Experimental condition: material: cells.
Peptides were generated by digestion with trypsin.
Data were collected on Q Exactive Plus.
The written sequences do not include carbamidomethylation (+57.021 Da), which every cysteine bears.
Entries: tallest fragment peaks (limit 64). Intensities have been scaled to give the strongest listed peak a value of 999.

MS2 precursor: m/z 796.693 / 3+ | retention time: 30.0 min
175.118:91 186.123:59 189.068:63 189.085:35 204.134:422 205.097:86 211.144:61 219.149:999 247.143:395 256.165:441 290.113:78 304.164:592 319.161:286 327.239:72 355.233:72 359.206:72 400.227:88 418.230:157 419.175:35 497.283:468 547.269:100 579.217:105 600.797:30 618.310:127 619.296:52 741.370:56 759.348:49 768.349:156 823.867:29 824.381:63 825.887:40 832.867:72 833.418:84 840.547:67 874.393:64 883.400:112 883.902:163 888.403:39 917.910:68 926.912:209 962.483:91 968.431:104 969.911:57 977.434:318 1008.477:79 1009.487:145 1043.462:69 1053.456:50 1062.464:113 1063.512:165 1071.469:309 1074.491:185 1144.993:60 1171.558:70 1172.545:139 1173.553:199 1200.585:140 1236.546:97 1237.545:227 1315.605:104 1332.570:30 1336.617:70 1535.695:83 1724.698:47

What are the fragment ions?
| m/z | ion |
|---|---|
| 219.149 | a2 |
| 304.164 | b3 |
| 204.134 | y2 |
| 247.143 | b2 |
| 977.434 | y18(2+) |
| 1071.469 | y20(2+) |
| 319.161 | y3 |
| 926.912 | y17(2+) |
| 1063.512 | y10 |
| 883.902 | y16(2+) iso1 |
| 418.230 | y4 |
| 768.349 | y14(2+) |
| 1200.585 | y11 |
| 618.310 | y6 |
| 1062.464 | y20-H2O(2+) |
| 883.400 | y16(2+) |
| 968.431 | y18-H2O(2+) |
| 1315.605 | y12 |
| 547.269 | y5 |
| 962.483 | y9 |
| 205.097 | internal FG |
| 1535.695 | y14 |
| 832.867 | y15(2+) |
| 917.910 | y17-H2O(2+) |
| 874.393 | y16-H2O(2+) |
| 189.068 | internal GM |
| 1144.993 | y21(2+) |
| 186.123 | y2-H2O |
| 759.348 | y14-H2O(2+) |
| 419.175 | internal TSTE |
| 189.085 | internal TS |
| 600.797 | y11(2+) |
| 823.867 | y15-H2O(2+) |

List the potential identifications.
VFGMTSTEGYDHTESKAEVDGK
Confidence: very strong, 99%
Probable second peptide in the scan: AALVYGQM(+15.99)NEPPGAR, charge 2, m/z 795.39; its peaks: y1 175.118, b3 256.165, b4 355.233, y4 400.227, y5 497.283